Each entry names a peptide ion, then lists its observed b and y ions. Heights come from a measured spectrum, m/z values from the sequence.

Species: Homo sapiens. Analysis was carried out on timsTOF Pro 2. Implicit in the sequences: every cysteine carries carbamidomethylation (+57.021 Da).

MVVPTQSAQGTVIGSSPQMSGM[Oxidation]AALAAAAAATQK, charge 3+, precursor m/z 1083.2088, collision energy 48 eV
231.116,100 b2
330.185,49 b3
427.237,53 b4
447.256,43 y4
518.293,71 y5
589.330,50 y6
656.344,82 b6
660.367,58 y7
731.405,53 y8
743.376,36 b7
802.442,40 y9
814.413,47 b8
852.924,57 y18 2+
915.526,34 y10
942.471,35 b9
968.467,57 y21 2+
986.563,50 y11
1057.600,35 y12
1100.541,42 b11
1199.609,55 b12
1312.693,56 b13
1456.746,32 b15

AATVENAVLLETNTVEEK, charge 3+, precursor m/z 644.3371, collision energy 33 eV
244.129,46 b3
276.155,64 y2
405.198,49 y3
472.240,32 b5
504.266,35 y4
531.769,8 y9 2+
586.283,26 b6
605.314,35 y5
657.320,34 b7
719.357,100 y6
756.389,28 b8
794.907,39 y14 2+
820.405,36 y7
869.473,54 b9
949.447,41 y8
982.557,29 b10
1062.531,41 y9
1175.615,52 y10
1274.684,38 y11
1345.721,34 y12

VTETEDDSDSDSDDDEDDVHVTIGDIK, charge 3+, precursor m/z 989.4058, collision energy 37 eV
431.214,51 b4
432.245,75 y4
545.329,46 y5
560.256,43 b5
606.317,80 y11 2+
646.377,73 y6
670.838,67 y12 2+
675.283,58 b6
728.352,100 y13 2+
745.445,55 y7
790.310,42 b7
882.504,69 y8
886.895,77 y16 2+
944.408,75 y17 2+
981.573,58 y9
992.369,17 b9
1045.438,87 y19 2+
1088.954,49 y20 2+
1146.467,61 y21 2+
1194.428,51 b11
1203.981,33 y22 2+
1319.026,54 y24 2+
1354.010,75 b25 2+

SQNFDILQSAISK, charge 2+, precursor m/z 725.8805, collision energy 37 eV
216.098,93 b2
234.145,62 y2
330.141,63 b3
347.229,66 y3
418.266,53 y4
477.209,49 b4
505.298,99 y5
592.236,51 b5
633.357,100 y6
705.320,42 b6
746.441,89 y7
818.404,35 b7
859.525,64 y8
974.552,72 y9
1104.532,35 b10
1121.620,50 y10
1235.663,59 y11

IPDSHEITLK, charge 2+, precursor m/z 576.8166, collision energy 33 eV
550.262,100 b5
679.305,69 b6
827.462,68 y7
893.436,52 b8
942.489,58 y8
1006.520,26 b9
1039.542,18 y9

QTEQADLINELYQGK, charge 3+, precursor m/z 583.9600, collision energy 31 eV
332.193,91 y3
359.156,100 b3
487.215,40 b4
495.256,46 y4
608.340,60 y5
673.279,51 b6
696.362,38 y12 2+
737.383,56 y6
786.363,41 b7
851.426,43 y7
899.447,53 b8
964.510,43 y8

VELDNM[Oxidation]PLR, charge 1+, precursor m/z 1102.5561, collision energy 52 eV
385.256,98 y3
457.229,59 b4
646.334,100 y5
718.308,85 b6
874.445,90 y7

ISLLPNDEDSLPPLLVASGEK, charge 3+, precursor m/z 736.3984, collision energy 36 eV
314.207,13 b3
420.209,21 y4
427.292,32 b4
491.246,24 y5
505.798,100 y10 2+
562.340,26 y11 2+
590.314,16 y6
703.398,26 y7
753.414,26 b7
816.483,22 y8
882.457,11 b8
890.952,22 y17 2+
913.535,26 y9
997.484,13 b9
1010.588,22 y10
1084.516,24 b10
1123.672,24 y11

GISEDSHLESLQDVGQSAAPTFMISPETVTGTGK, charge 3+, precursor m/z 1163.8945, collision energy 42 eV
463.251,55 y5
488.751,47 y10 2+
528.236,48 b10 2+
562.320,54 y6
726.305,24 b7
783.398,62 y15 2+
818.916,43 y16 2+
848.395,54 b16 2+
889.463,65 y9
927.429,54 b18 2+
962.948,100 b19 2+
976.495,55 y10
1011.474,73 b20 2+
1061.998,72 b21 2+
1089.579,52 y11
1097.538,60 y22 2+
1135.532,61 b22 2+
1201.052,45 b23 2+
1257.594,28 b24 2+
1296.607,30 b12
1411.634,44 b13
1468.735,4 y14
1565.788,27 y15

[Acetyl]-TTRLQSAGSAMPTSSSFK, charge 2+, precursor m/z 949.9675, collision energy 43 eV
468.245,71 y4
857.448,100 b8
955.455,22 y9
1170.546,56 y12
1257.578,47 y13

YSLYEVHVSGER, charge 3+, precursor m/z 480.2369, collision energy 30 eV
342.675,27 y6 2+
361.183,22 y3
364.187,24 b3
392.209,21 y7 2+
448.215,39 y4
456.730,19 y8 2+
538.262,34 y9 2+
539.764,24 b9 2+
547.283,42 y5
594.804,47 y10 2+
638.320,44 y11 2+
684.342,100 y6
783.411,26 y7
912.453,60 y8
1075.517,7 y9
1078.520,16 b9

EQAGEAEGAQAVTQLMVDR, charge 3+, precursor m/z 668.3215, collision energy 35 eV
290.146,70 y2
329.146,44 b3
386.167,42 b4
389.214,42 y3
515.210,56 b5
520.255,52 y4
586.247,46 b6
633.339,100 y5
715.289,28 b7
761.397,48 y6
772.311,20 b8
862.445,27 y7
961.514,41 y8
971.406,42 b10
1032.551,29 y9
1042.444,17 b11
1141.512,28 b12